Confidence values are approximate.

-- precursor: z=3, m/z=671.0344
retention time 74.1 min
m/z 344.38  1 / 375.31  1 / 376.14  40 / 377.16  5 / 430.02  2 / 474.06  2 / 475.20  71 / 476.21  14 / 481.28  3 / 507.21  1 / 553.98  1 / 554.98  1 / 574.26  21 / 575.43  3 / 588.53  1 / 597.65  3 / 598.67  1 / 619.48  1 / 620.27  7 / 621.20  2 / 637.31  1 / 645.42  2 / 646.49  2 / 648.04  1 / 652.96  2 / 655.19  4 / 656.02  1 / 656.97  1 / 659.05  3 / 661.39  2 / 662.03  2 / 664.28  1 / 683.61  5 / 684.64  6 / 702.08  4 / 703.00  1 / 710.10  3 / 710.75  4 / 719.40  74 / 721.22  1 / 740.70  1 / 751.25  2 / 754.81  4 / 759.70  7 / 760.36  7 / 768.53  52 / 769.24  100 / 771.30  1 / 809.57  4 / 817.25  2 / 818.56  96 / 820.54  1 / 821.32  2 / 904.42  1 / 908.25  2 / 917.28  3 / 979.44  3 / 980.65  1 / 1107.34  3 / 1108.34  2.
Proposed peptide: (+229.16)-NYISNSAQSN(+0.98)GAVVK(+229.16) [very likely, 95%]
Modifications: a TMT 6/10/11-plex tag on the N-terminus, deamidation on N10 and a TMT 6/10/11-plex tag on K15
Molecular formula: C81[13C]8H145N21[15N]2O29
Mass error: +1.3 ppm
Bonds covered: 11 of 14
Order not fixed by the main ion series: N1-I3, S6-A7
Labelled peaks:
m/z 344.38  1 ? / 375.31  1 ? / 376.14  40 y1 / 377.16  5 y1 isotope / 430.02  2 ? / 474.06  2 ? / 475.20  71 y2 / 476.21  14 y2 isotope / 481.28  3 b7-H2O 2+ / 507.21  1 ? / 553.98  1 ? / 554.98  1 ? / 574.26  21 y3 / 575.43  3 y3 isotope / 588.53  1 ? / 597.65  3 b9 2+ / 598.67  1 ? / 619.48  1 ? / 620.27  7 b3 / 621.20  2 b3 isotope / 637.31  1 ? / 645.42  2 y4 / 646.49  2 ? / 648.04  1 ? / 652.96  2 y11 2+ / 655.19  4 b10 2+ / 656.02  1 ? / 656.97  1 ? / 659.05  3 ? / 661.39  2 ? / 662.03  2 ? / 664.28  1 ? / 683.61  5 b11 2+ / 684.64  6 ? / 702.08  4 ? / 703.00  1 ? / 710.10  3 ? / 710.75  4 ? / 719.40  74 b12 2+ / 721.22  1 ? / 740.70  1 ? / 751.25  2 ? / 754.81  4 ? / 759.70  7 b13-H2O 2+ / 760.36  7 ? / 768.53  52 ? / 769.24  100 b13 2+ / 771.30  1 ? / 809.57  4 ? / 817.25  2 y6 / 818.56  96 b14 2+ / 820.54  1 ? / 821.32  2 b5 / 904.42  1 y7 / 908.25  2 ? / 917.28  3 ? / 979.44  3 b7 / 980.65  1 ? / 1107.34  3 b8 / 1108.34  2 b8 isotope.

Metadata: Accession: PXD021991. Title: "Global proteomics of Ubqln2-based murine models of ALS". Species in the dataset: Homo sapiens and Mus musculus. Conditions of this sample: material: hippocampus; tmt channels: Ubqln2 knockout and wild type littermates mixed; method: TMT10-plex SPS-MS3, Orbitrap Fusion; fraction: 6. Digest: trypsin. The fragments were produced by CID. Expect fragment mass errors of up to 0.5 m/z.